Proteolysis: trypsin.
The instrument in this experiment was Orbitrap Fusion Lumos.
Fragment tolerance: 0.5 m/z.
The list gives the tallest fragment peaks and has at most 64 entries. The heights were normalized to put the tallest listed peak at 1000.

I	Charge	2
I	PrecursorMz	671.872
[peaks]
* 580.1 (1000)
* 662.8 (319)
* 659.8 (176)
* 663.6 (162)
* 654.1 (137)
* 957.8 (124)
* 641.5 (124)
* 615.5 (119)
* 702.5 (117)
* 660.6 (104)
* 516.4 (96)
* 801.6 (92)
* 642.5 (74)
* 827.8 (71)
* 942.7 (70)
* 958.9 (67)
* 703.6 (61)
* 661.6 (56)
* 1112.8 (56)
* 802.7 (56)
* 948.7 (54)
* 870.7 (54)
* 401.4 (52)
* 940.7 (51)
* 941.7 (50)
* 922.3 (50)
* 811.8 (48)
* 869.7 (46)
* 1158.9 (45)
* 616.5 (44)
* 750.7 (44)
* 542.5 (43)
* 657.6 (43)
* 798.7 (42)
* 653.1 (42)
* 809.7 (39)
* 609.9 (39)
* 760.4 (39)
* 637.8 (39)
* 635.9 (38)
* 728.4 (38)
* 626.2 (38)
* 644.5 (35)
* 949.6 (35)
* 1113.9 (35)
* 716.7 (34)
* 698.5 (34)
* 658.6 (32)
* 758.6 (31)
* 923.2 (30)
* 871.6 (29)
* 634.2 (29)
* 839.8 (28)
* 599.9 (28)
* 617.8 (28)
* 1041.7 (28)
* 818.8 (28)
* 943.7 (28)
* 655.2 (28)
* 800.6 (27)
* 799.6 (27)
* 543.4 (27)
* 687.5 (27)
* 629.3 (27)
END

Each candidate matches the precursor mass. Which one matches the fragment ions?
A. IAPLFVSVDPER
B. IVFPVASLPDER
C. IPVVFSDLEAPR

The peptide is IAPLFVSVDPER (A).

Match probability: 0.99
Assignments:
  401.4 y3
  516.4 y4
  615.5 y5
  702.5 y6
  801.6 y7
  948.7 y8
  580.1 y10^2+
  542.5 b5
  641.5 b6
  942.7 b9
  809.7 b8-H2O
  662.8 prec-H2O^2+
  616.5 y5 isotope
  703.6 y6 isotope
  802.7 y7 isotope
  943.7 b9 isotope
  949.6 y8 isotope